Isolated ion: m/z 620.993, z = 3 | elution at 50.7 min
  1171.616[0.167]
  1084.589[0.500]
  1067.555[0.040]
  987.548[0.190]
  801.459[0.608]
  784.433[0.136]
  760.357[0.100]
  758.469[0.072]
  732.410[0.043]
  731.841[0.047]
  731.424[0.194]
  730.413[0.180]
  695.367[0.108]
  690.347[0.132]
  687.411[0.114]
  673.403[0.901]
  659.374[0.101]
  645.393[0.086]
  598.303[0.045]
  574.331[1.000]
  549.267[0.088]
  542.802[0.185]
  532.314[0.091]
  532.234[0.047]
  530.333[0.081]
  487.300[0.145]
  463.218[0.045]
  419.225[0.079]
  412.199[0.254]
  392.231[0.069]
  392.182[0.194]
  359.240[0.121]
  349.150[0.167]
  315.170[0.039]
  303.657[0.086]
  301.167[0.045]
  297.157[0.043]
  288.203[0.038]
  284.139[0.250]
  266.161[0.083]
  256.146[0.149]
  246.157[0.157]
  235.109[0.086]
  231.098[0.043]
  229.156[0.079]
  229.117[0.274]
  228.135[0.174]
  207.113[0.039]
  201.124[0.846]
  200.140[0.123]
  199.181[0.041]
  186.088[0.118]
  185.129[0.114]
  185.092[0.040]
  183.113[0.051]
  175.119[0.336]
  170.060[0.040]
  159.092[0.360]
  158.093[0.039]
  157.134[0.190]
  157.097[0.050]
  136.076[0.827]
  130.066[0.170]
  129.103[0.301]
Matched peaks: {"y(1)": 175.12, "y(2)": 246.16, "y(3)": 359.24, "y(4)": 487.30, "y(5)": 574.33, "y(6)": 673.40, "y(7)": 801.46, "y(8)": 987.55, "y(9)": 1084.59, "y(9)(2+)": 542.80, "y(10)": 1171.62, "b(2)": 229.12, "b(3)": 392.18, "b(4)": 463.22, "b(6)": 690.35, "y(1)-NH3": 158.09, "y(7)-NH3": 784.43, "y(7)-H2O(2+)": 392.23, "y(9)-NH3": 1067.56, "b(7)-NH3": 760.36, "a(2)": 201.12, "int SP-CO": 157.10, "int IA-CO": 157.13, "int SP": 185.09, "int IA": 185.13, "int AN": 186.09, "int NL-CO": 200.14, "int YA-CO": 207.11, "int NL": 228.14, "int YA": 235.11, "int PW-CO": 256.15, "int PW": 284.14, "int YAN": 349.15, "int PWQ": 412.20, "int PWQVS": 598.30, "immonium Y": 136.08, "immonium W": 159.09}
First choice: DLYANLSPWQVSQIAR, 99%
Calculated monoisotopic mass: 1859.9530 Da; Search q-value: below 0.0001; Precursor neutral mass: 1859.957 Da

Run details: Sample organism: Burkholderia sp. H5.7(2011). Sample details: strain: SRS-46; genome: SAMN08567954; material: cells; treatment: untreated (no uranium); dose: 0 µM uranium; time: 1 day; medium: 4 M medium with 0.04% yeast extract. The peptides result from digestion with trypsin. Run on Q Exactive.